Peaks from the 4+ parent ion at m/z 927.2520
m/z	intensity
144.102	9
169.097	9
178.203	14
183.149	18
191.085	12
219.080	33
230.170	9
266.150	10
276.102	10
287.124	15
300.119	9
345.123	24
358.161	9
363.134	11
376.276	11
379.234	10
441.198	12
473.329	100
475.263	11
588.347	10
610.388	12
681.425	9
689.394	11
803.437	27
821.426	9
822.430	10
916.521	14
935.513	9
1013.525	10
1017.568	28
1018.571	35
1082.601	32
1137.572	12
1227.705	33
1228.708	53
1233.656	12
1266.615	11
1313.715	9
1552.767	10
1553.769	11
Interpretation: M[+15.9949]AGSVPPALQLQDLTALEERHPDLVVEVAHPK[+229.1629] - 90%
Calculated mass: 3704.9763 Da
Precursor mass error: +0.7 ppm
Share of listed intensity explained: 41%
Backbone bonds with an ion: 9 of 31
Neutral mass: 3704.979 Da
Fragment ions: a2 191.085, b2 219.080, whole tag 230.170, int(PPA) 266.150, b3 276.102, b4-H2O 345.123, b4 363.134, y1 376.276, int(PPAL) 379.234, y2 473.329, y3 610.388, y4 681.425, y25³⁺ 1017.568, b21²⁺ 1137.572

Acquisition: The origin of the sample is Mus musculus. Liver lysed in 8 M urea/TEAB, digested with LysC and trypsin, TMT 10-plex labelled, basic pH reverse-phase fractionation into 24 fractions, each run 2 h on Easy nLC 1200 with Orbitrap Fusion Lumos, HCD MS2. Sample conditions: run type: fraction series; material: liver; genotype: Hlcs floxed; time: 24 h fasted; tmt mix: eGFP-injected control and iCre-injected Hlcs liver knockout; fraction: 15. Proteolytic enzyme: trypsin. Data were collected with HCD fragmentation on Orbitrap Fusion Lumos.